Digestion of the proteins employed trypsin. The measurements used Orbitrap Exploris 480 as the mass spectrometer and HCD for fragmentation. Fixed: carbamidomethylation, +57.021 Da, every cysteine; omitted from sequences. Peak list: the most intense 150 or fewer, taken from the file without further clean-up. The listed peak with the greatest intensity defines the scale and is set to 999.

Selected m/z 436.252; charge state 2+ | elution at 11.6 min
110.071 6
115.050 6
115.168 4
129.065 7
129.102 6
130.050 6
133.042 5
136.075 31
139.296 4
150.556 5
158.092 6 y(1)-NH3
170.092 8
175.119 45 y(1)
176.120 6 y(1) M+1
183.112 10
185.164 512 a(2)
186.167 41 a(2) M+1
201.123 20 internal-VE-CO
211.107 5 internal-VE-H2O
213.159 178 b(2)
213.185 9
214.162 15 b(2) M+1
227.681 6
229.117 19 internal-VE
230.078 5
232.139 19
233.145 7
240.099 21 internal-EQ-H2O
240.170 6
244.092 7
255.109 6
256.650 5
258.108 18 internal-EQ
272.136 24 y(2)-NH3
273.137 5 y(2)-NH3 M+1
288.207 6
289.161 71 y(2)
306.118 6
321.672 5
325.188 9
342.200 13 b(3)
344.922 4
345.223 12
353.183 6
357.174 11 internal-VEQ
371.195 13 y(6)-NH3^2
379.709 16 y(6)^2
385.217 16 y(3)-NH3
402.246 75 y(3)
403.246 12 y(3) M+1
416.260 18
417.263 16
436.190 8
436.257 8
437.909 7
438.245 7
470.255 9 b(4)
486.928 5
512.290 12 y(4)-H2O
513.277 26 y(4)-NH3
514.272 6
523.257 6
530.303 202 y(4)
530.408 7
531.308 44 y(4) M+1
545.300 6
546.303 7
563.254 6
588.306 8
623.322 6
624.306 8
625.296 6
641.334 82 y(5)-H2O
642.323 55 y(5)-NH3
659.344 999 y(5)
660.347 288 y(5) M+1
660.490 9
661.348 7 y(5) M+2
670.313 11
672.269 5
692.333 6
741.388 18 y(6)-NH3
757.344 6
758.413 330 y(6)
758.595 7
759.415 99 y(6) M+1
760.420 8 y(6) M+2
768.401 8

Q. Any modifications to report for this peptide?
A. None.

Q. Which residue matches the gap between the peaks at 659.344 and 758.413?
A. Observed difference: 99.069. Matching residue: valine (V). Residue mass: 99.068.

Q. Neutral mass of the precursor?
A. 870.489 Da, where the mass equals 2 times (m/z − 1.00728).

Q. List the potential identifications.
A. IVEQINR
Match confidence: 99%

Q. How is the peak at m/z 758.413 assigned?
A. You are looking at y(6) at m/z 758.413, which corresponds to the last 6 residues (VEQINR), charge 1+.

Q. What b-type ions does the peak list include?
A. b2, b3 and b4.